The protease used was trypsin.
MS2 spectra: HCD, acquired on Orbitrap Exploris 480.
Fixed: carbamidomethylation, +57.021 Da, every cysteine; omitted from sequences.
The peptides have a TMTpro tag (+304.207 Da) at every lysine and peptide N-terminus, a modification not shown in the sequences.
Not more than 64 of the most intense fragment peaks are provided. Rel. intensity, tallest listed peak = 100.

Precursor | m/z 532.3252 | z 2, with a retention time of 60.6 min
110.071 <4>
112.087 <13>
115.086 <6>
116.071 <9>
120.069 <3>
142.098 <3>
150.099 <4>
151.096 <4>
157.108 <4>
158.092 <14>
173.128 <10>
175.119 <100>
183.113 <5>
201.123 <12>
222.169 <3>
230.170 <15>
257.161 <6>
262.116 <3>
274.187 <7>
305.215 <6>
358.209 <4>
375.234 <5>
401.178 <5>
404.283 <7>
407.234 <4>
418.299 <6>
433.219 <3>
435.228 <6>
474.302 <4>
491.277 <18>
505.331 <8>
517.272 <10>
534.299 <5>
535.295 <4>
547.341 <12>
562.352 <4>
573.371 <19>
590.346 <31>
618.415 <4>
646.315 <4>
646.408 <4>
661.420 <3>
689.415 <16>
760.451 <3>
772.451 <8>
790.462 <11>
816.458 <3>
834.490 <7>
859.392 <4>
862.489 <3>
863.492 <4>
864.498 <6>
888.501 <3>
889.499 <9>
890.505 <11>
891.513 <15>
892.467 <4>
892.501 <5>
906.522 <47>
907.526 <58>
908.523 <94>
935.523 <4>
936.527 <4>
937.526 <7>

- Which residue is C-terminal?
  Arginine, written R.

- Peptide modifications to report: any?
  No, there is none to report.

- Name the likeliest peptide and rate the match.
  GEVVTVR
Probability: 0.99

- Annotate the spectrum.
  y1 175.119; b3 590.346; y5 573.371; b2 491.277; b4 689.415; y1-NH3 158.092; Imm-R-NH3 112.087; b5 790.462; b5-H2O 772.451; y2 274.187; y2-NH3 257.161; intact tag 305.215; y3 375.234; y3-NH3 358.209; a3 562.352; y1-H2O 157.108; y4 474.302; a4 661.420